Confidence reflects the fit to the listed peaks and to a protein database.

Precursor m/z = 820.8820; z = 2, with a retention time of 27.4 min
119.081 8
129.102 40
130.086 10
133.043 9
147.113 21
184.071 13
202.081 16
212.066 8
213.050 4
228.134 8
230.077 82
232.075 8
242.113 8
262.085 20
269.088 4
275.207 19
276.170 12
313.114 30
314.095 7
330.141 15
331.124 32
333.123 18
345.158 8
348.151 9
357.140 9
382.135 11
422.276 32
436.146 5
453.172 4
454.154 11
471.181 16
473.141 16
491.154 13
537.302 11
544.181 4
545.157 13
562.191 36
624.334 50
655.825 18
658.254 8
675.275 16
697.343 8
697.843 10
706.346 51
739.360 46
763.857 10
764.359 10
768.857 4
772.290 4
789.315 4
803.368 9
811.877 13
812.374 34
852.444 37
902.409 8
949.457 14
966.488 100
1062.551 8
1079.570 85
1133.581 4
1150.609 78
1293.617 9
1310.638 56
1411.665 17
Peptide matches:
1. NDTC(+57.02)ALNLDSDFKK, high
Elemental formula: C68H109N19O26S | Error: -1.1 ppm | Matched intensity: 88% | Taxon: Nezara viridula | Neutral mass: 1639.749 Da
Assignments: 129.102 -> y(1)-H2O, 130.086 -> y(1)-NH3, 133.043 -> imm C(cam), 147.113 -> y(1), 202.081 -> a(2), 212.066 -> b(2)-H2O, 213.050 -> b(2)-NH3, 228.134 -> internal-LN, 230.077 -> b(2), 232.075 -> internal-C(+57.02)A, 262.085 -> internal-TC(+57.02), 275.207 -> y(2), 276.170 -> internal-FK, 313.114 -> b(3)-H2O, 314.095 -> b(3)-NH3, 331.124 -> b(3), 333.123 -> internal-TC(+57.02)A, 345.158 -> internal-C(+57.02)AL, 422.276 -> y(3), 473.141 -> b(4)-H2O, 491.154 -> b(4), 537.302 -> y(4), 544.181 -> b(5)-H2O, 562.191 -> b(5), 624.334 -> y(5), 655.825 -> y(11) 2+, 658.254 -> b(6)-NH3, 675.275 -> b(6), 697.343 -> y(12)-H2O 2+, 697.843 -> y(12)-H2O 2+ M+1, 706.346 -> y(12) 2+, 739.360 -> y(6), 763.857 -> y(13) 2+, 764.359 -> y(13) 2+ M+1, 772.290 -> b(7)-NH3, 789.315 -> b(7), 811.877 -> p-H2O 2+, 812.374 -> p-NH3 2+, 852.444 -> y(7), 902.409 -> b(8), 949.457 -> y(8)-NH3, 966.488 -> y(8), 1062.551 -> y(9)-NH3, 1079.570 -> y(9), 1133.581 -> y(10)-NH3, 1150.609 -> y(10), 1293.617 -> y(11)-NH3, 1310.638 -> y(11)

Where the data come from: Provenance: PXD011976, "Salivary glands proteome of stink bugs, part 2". Taxonomy: Nezara viridula. Proteolytic enzyme: trypsin. Instrument of acquisition: Q Exactive Plus.